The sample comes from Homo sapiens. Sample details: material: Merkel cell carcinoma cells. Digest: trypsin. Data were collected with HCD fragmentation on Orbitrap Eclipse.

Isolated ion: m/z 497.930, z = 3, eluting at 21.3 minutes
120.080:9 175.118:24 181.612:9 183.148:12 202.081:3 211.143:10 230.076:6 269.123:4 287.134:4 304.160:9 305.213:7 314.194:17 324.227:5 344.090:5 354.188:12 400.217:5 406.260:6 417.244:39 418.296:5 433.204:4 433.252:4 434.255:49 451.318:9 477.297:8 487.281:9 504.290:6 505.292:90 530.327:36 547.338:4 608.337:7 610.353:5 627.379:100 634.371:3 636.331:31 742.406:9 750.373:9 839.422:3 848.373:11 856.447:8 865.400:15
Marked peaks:
y5	627.379
b2	505.292
b1	434.255
y3	417.244
y4	530.327
b3	636.331
y1	175.118
y5^2+	314.194
b5	865.400
int. PL-CO	183.148
b5-NH3	848.373
int. PL	211.143
b4	750.373
b2-H2O	487.281
y6	742.406
y2	304.160
a2	477.297
y7	856.447
a3	608.337
tag ion	305.213
a1	406.260
int. ND	230.076
y3-NH3	400.217
y5-NH3	610.353
int. PLL	324.227
y2-NH3	287.134
int. ND-CO	202.081
y7-NH3	839.422
Ranked matches:
1) (+304.21)-EAMNDPLLER: 99%
Formula: C57[13C]7H107N15[15N]2O21S
Calculated monoisotopic mass: 1490.7724 Da
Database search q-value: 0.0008
Protein's organism: Homo sapiens
Observed mass: 1490.768 Da
Residues the ladder does not order: none